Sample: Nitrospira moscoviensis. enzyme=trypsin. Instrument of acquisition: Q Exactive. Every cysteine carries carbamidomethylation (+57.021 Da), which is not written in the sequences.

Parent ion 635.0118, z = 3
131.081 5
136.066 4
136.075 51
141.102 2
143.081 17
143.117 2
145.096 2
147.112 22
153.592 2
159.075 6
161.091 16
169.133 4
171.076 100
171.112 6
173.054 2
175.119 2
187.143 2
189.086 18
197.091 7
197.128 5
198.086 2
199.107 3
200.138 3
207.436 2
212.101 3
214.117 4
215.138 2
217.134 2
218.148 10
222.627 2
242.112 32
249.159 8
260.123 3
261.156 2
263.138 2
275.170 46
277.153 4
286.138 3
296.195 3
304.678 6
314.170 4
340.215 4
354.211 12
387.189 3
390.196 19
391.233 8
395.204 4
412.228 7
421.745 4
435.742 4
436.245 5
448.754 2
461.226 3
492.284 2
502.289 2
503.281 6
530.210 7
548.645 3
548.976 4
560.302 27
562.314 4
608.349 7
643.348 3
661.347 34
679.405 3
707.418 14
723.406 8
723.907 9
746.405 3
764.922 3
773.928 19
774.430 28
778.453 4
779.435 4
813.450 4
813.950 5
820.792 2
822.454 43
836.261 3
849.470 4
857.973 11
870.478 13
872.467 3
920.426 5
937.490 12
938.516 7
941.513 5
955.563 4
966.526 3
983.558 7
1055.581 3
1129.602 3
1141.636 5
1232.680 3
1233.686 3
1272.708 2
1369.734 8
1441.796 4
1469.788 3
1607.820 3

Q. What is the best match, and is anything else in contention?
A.
1) STAPTGRPVVYLTGIDGAK	0.99

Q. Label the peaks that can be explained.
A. y1 = 147.112, y2 = 218.148, y3 = 275.170, y4 = 390.196, y5 = 503.281, y6 = 560.302, y7 = 661.347, y8 = 774.430, y9 = 937.490, y12 = 1232.680, y14++ = 723.406, y15++ = 773.928, y16++ = 822.454, y17++ = 857.973, b2 = 189.086, b3 = 260.123, b10 = 966.526, b11 = 1129.602, y2-H2O = 200.138, y15-H2O++ = 764.922, y16-H2O++ = 813.450, b2-H2O = 171.076, b3-H2O = 242.112, a2 = 161.091, internal TG-CO = 131.081, internal GI-CO = 143.117, internal TG = 159.075, internal PV-CO = 169.133, internal GI = 171.112, internal DG = 173.054, internal LT-CO = 187.143, internal PV = 197.128, internal PT = 199.107, internal LT = 215.138, internal YL-CO = 249.159, internal VY = 263.138, internal YL = 277.153, internal GID = 286.138, internal PVV = 296.195, internal PTGR = 412.228, internal PTGRPV = 608.349, immonium Y = 136.075, y14++ isotope = 723.907, y16-H2O++ isotope = 813.950, y12 isotope = 1233.686

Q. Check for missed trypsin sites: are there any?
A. No missed cleavages.

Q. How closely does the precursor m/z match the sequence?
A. Compared with the calculated m/z (635.0143), the error amounts to -3.9 ppm.

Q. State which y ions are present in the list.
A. y1, y2, y3, y4, y5, y6, y7, y8, y9, y12, y14, y15, y16 and y17.